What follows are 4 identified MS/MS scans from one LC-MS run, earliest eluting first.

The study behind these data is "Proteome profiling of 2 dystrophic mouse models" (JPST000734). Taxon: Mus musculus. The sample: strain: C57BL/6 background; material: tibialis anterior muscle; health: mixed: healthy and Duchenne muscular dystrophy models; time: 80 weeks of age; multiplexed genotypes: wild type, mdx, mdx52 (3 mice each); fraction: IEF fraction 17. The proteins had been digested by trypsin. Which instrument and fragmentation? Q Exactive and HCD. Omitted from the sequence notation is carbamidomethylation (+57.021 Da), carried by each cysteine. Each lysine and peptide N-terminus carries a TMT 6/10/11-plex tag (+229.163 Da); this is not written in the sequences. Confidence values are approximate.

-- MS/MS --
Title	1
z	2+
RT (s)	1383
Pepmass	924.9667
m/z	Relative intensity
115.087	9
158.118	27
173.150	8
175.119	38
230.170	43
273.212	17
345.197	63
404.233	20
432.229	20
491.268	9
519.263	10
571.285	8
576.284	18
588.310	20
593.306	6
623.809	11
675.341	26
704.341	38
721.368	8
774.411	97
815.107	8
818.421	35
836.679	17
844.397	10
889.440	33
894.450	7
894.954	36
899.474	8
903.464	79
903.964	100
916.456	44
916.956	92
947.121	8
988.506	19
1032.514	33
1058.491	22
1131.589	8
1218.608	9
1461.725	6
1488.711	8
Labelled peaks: 774.41 = y7, 916.96 = precursor-NH3²⁺ iso1, 345.20 = b1, 916.46 = precursor-NH3²⁺, 230.17 = whole tag, 175.12 = y1, 889.44 = y8, 675.34 = y6, 1058.49 = b8-NH3, 432.23 = b2, 404.23 = a2, 588.31 = y5, 988.51 = y9, 576.28 = b4, 519.26 = b3, 844.40 = b6-NH3, 491.27 = a3, 571.29 = y5-NH3
Candidates, best first:
1) DSSGQ[+0.9840]RVDVSPTSQR: 0.90

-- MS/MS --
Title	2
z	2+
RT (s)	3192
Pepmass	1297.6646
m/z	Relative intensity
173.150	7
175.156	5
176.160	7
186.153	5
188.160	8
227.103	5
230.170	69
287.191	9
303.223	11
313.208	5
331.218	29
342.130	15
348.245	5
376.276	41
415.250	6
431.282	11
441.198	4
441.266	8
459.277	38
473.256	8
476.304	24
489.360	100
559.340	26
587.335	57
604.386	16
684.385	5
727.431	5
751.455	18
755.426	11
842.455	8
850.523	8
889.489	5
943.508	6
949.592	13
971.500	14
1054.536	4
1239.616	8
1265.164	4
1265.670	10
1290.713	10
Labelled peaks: 489.36 = y2, 230.17 = whole tag, 587.34 = b3, 376.28 = y1, 459.28 = b2, 331.22 = b1, 559.34 = a3, 751.46 = y4, 604.39 = y3, 342.13 = int PED, 971.50 = b7, 949.59 = y6, 431.28 = a2, 303.22 = a1, 755.43 = b5, 1265.67 = precursor-CH4SO²⁺ iso1, 1290.71 = y9, 842.46 = b6, 441.27 = b2-H2O, 850.52 = y5, 1239.62 = b10-CH4SO, 943.51 = a7, 684.39 = b4, 727.43 = a5, 227.10 = int PE, 1054.54 = b8-CH4SO, 441.20 = int PEDV, 1265.16 = precursor-CH4SO²⁺
Candidates, best first:
1) TQQPASEM[+15.9949]ANPEDVVFDLK with an M+1 precursor: 0.98

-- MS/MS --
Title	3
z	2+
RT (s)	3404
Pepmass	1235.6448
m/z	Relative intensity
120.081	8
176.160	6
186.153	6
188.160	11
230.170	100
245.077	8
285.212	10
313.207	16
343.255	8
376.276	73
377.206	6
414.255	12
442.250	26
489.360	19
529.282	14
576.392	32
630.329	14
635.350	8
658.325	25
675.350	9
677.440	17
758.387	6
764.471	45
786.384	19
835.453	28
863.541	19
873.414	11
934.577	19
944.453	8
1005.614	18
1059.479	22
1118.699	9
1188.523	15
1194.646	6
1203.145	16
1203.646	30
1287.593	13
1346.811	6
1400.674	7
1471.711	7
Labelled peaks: 230.17 = whole tag, 376.28 = y1, 764.47 = y5, 576.39 = y3, 1203.65 = precursor-CH4SO²⁺ iso1, 442.25 = b2-CH4SO, 658.33 = b4-CH4SO, 1059.48 = b8-CH4SO, 489.36 = y2, 863.54 = y6, 786.38 = b5-CH4SO, 934.58 = y7, 1005.61 = y8, 677.44 = y4, 1203.15 = precursor-CH4SO²⁺, 1188.52 = b9-CH4SO, 529.28 = b3-CH4SO, 1287.59 = b10-CH4SO, 873.41 = b6-CH4SO, 1118.70 = y9, 944.45 = b7-CH4SO, 1400.67 = b11-CH4SO, 1471.71 = b12-CH4SO, 377.21 = b1, 1346.81 = y11
Candidates, best first:
1) M[+15.9949]ESEQSADEVLAAVSTSLK with an M+1 precursor: 0.99

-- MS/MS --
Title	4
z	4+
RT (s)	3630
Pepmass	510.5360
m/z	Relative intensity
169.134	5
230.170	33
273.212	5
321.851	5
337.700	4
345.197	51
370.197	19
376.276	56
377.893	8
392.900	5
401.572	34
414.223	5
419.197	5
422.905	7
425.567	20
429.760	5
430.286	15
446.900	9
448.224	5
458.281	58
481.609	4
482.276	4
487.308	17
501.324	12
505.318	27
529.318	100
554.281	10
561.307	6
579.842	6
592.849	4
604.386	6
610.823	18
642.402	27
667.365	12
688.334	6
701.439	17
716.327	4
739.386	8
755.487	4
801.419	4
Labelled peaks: 529.32 = b3, 458.28 = b2, 376.28 = y1, 345.20 = b1, 230.17 = whole tag, 642.40 = b4, 505.32 = y2, 487.31 = y2-H2O, 701.44 = y4, 430.29 = a2, 501.32 = a3, 604.39 = y3, 419.20 = y5-NH3²⁺, 755.49 = b5
Candidates, best first:
1) DLAILLGM[+15.9949]LDPVEK, carrying a calcium ion in place of two protons (+37.947 Da) at an undetermined site: 0.90